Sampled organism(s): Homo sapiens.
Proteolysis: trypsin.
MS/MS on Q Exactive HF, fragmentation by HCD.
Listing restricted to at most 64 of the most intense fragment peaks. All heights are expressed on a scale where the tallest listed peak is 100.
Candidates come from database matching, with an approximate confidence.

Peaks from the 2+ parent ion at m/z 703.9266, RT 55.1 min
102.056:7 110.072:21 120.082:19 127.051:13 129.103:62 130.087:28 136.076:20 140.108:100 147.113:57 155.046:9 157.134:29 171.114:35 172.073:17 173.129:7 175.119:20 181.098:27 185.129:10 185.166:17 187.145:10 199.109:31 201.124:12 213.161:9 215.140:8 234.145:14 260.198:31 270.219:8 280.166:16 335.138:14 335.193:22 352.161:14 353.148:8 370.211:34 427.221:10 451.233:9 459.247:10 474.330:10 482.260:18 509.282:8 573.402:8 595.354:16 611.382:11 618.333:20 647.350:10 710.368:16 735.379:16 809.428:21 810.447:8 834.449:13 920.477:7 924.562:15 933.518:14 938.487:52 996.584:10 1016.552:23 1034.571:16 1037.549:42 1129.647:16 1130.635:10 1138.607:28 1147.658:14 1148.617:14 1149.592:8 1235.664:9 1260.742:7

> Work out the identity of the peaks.
110.072 = imm(H), 129.103 = y1-18, 130.087 = y1-17, 147.113 = y1, 260.198 = y2, 352.161 = DHV internal, 370.211 = b3, 451.233 = DHVV internal, 474.330 = y4, 509.282 = b9-17(2+), 573.402 = y5, 611.382 = y10(2+), 735.379 = b6, 834.449 = b7, 924.562 = y8, 933.518 = b8, 1016.552 = b9-18, 1034.571 = b9, 1129.647 = b10-18, 1130.635 = b10-17, 1147.658 = b10, 1260.742 = b11

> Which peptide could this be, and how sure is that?
ANK[Propionyl]LDHVVTIIK
P(correct): 0.90
Close rivals: none

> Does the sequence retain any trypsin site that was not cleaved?
No.

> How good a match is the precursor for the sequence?
The computed m/z is 703.9219; the error is therefore +6.6 ppm.

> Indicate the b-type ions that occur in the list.
b3, b6, b7, b8, b9, b10 and b11.